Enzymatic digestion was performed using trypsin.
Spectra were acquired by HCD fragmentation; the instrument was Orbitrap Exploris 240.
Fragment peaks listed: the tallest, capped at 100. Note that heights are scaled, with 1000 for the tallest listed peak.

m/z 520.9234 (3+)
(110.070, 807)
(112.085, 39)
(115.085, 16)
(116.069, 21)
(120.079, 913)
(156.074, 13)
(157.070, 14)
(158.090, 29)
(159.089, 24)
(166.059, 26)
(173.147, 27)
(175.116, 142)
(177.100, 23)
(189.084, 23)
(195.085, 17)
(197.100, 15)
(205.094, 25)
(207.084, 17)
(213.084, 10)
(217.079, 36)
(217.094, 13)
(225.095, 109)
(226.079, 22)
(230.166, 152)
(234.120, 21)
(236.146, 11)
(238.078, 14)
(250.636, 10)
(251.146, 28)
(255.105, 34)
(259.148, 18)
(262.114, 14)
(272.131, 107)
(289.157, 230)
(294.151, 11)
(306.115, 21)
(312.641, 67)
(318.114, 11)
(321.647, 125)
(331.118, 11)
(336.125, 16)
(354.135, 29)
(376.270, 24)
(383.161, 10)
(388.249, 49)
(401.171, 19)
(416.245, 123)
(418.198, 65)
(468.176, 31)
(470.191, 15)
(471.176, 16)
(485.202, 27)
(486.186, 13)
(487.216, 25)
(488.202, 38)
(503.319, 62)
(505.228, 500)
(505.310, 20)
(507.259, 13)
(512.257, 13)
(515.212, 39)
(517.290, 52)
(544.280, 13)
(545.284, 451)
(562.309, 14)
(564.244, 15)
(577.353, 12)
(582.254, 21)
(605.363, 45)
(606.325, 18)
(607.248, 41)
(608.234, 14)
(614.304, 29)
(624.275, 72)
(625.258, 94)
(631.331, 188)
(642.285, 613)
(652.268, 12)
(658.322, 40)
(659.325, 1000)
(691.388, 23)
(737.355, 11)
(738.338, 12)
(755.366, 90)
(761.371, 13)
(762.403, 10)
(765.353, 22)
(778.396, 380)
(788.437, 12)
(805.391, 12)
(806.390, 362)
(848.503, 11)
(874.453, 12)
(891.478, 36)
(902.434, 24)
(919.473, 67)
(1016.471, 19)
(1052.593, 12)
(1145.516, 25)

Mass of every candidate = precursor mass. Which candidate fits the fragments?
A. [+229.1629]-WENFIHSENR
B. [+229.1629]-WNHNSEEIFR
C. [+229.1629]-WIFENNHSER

A, that is, [+229.1629]-WENFIHSENR.

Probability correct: 0.99
Marked peaks: 110.07 imm(H), 112.09 imm(R-NH3), 120.08 imm(F), 158.09 y1-NH3, 159.09 imm(W), 175.12 y1, 189.08 internal SE-CO, 197.10 internal HS-CO, 207.08 internal HS-H2O, 217.08 internal SE, 225.10 internal HS, 230.17 whole tag, 234.12 internal NF-CO, 251.15 internal IH, 262.11 internal NF, 272.13 y2-NH3, 289.16 y2, 312.64 y5-H2O²⁺, 321.65 y5²⁺, 331.12 internal SEN, 336.13 internal HSE-H2O, 354.14 internal HSE, 388.25 a1, 401.17 y3-NH3, 416.25 b1, 418.20 y3, 468.18 internal HSEN, 487.22 y4-H2O, 488.20 y4-NH3, 505.23 y4, 512.26 internal NFIH, 517.29 a2, 545.28 b2, 624.28 y5-H2O, 625.26 y5-NH3, 631.33 a3, 642.29 y5, 659.33 b3, 737.36 y6-H2O, 738.34 y6-NH3, 755.37 y6, 778.40 a4, 806.39 b4, 891.48 a5, 902.43 y7, 919.47 b5, 1016.47 y8, 1145.52 y9